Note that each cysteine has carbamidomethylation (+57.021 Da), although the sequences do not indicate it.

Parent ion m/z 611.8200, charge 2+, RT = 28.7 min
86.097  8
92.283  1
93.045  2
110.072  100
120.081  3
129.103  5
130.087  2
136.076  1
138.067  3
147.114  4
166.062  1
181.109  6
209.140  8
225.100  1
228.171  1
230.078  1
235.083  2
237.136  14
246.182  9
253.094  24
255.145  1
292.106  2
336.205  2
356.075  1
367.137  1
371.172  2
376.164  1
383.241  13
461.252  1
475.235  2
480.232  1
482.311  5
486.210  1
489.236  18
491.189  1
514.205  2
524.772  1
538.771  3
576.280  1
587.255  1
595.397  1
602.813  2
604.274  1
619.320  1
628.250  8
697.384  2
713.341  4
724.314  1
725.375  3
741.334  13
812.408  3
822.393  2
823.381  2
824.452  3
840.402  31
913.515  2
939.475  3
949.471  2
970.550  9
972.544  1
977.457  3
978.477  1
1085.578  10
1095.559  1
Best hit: HDGGFNIVHVK
P(correct): 0.99
Elemental formula: C55H83N17O15
Calculated mass: 1221.6255 Da
Precursor mass error: -0.0 ppm
Bond coverage: 9 of 10
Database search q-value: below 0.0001
Protein's organism: Gibberella zeae
Measured neutral mass: 1221.625 Da
Order not fixed by the main ion series: none
Peak identities: 86.097 immonium L/I; 110.072 immonium H; 120.081 immonium F; 129.103 y1-H2O; 130.087 y1-NH3; 147.114 y1; 209.140 int. VH-CO; 225.100 a2; 228.171 y2-H2O; 230.078 int. DGG; 235.083 b2-H2O; 237.136 int. VH; 246.182 y2; 253.094 b2; 292.106 b3-H2O; 336.205 int. VHV; 367.137 b4; 371.172 b7++; 376.164 int. GGFN; 383.241 y3; 480.232 b9-H2O++; 482.311 y4; 486.210 a5; 489.236 b9++; 514.205 b5; 538.771 b10++; 595.397 y5; 602.813 parent-H2O++; 628.250 b6; 713.341 a7; 724.314 b7-NH3; 741.334 b7; 812.408 a8; 822.393 b8-H2O; 823.381 b8-NH3; 840.402 b8; 949.471 a9; 970.550 y9; 977.457 b9; 1085.578 y10

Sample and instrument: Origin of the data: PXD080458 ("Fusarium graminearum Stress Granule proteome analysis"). Sample organism: Fusarium graminearum. Sample details: extract: stress granule-enriched fraction. The proteins had been digested by trypsin. Acquired on Q Exactive.